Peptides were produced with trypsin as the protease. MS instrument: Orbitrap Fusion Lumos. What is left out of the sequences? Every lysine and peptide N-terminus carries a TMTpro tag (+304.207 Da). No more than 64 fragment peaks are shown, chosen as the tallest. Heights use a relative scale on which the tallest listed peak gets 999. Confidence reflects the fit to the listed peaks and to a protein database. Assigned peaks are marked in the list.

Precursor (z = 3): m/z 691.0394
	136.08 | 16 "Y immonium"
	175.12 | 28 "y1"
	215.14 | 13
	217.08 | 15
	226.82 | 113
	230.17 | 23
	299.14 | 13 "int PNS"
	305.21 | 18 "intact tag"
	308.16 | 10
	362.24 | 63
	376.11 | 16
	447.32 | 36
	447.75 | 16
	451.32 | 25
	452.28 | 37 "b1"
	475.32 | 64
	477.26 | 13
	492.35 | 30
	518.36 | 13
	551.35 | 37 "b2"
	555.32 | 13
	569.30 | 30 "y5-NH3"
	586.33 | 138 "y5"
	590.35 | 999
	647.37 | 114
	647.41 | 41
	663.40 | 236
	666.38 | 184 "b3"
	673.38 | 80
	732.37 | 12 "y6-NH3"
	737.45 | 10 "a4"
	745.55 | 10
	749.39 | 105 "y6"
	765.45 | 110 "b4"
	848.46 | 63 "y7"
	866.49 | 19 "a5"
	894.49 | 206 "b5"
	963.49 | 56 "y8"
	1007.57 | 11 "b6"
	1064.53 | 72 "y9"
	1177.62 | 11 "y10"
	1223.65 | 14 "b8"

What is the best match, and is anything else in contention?
FVDVEITDVYPNSLR
Reliability: almost certain
Also possible: none

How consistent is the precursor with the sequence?
The error is +0.3 ppm, given a calculated m/z of 691.0392.